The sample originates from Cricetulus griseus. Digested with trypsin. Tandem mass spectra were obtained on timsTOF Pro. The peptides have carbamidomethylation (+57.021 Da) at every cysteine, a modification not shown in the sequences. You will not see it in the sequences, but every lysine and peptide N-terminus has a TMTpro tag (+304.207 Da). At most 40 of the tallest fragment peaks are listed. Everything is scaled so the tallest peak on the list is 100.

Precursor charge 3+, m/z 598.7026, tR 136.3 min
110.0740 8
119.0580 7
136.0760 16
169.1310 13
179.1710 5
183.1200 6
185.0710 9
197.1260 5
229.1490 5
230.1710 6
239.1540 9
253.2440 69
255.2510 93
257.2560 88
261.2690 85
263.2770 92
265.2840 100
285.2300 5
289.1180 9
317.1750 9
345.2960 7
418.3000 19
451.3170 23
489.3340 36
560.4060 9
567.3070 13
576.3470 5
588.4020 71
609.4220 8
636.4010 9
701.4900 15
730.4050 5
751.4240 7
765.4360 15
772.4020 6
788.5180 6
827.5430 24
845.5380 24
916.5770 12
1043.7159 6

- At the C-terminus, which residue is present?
  K (lysine).

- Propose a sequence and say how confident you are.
  LAVLSGALENAK (confidence 99%)

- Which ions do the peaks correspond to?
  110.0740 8 ?
119.0580 7 ?
136.0760 16 ?
169.1310 13 ?
179.1710 5 ?
183.1200 6 ?
185.0710 9 ?
197.1260 5 ?
229.1490 5 ?
230.1710 6 ?
239.1540 9 ?
253.2440 69 ?
255.2510 93 ?
257.2560 88 ?
261.2690 85 ?
263.2770 92 ?
265.2840 100 ?
285.2300 5 ?
289.1180 9 ?
317.1750 9 ?
345.2960 7 ?
418.3000 19 b1+
451.3170 23 y1+
489.3340 36 b2+
560.4060 9 a3+
567.3070 13 ?
576.3470 5 ?
588.4020 71 b3+
609.4220 8 ?
636.4010 9 y3+
701.4900 15 b4+
730.4050 5 ?
751.4240 7 ?
765.4360 15 y4+
772.4020 6 ?
788.5180 6 b5+
827.5430 24 ?
845.5380 24 b6+
916.5770 12 b7+
1043.7159 6 ?